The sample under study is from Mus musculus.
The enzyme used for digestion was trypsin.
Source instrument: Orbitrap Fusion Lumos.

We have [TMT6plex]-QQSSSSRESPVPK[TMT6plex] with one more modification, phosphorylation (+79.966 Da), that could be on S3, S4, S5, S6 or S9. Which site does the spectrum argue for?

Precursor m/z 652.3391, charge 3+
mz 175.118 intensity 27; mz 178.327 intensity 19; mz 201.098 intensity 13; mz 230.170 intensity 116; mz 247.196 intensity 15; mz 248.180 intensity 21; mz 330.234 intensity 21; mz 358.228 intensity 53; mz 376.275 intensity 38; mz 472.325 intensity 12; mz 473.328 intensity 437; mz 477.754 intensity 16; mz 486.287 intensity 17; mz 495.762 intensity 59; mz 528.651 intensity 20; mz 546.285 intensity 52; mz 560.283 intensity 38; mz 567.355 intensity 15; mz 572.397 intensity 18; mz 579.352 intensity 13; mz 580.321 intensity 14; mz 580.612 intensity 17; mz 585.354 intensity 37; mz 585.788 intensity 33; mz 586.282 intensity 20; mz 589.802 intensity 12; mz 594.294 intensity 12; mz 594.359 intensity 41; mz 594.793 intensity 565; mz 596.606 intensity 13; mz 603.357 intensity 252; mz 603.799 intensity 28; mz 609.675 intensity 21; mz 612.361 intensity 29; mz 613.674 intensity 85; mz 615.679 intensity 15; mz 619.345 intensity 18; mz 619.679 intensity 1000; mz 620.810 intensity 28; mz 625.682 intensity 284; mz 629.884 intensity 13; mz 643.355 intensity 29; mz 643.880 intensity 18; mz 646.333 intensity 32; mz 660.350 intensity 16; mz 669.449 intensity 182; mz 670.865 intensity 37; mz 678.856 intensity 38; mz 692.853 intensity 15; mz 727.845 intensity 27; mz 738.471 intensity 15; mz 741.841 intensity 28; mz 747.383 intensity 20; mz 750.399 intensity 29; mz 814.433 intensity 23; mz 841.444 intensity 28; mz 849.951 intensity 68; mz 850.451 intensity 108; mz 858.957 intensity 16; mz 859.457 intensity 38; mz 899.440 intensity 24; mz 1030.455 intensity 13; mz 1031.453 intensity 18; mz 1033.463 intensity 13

The modification is located at S9, i.e. [TMT6plex]-QQSSSSRES[Phospho]PVPK[TMT6plex]. The fragment evidence, b7++ at 495.762 and b8++ at 560.283, agrees with S9 but not with S6. Fits S9, not S5: b7++ at 495.762, b8++ at 560.283 and b5 at 747.383. The evidence from b7++ at 495.762, b8++ at 560.283 and b5 at 747.383 fits S9 and not S4.

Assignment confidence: high, 99%
Fragment ions:
230.170,intact tag
330.234,a1
358.228,b1
376.275,y1
473.328,y2
486.287,b2
495.762,b7++
560.283,b8++
572.397,y3
594.793,b9-H3PO4++
619.679,precursor-H3PO4+++
646.333,precursor-H2O+++
660.350,b4
669.449,y4
692.853,b11-H3PO4++
738.471,y5-H3PO4
741.841,b11++
747.383,b5
750.399,y12-H3PO4++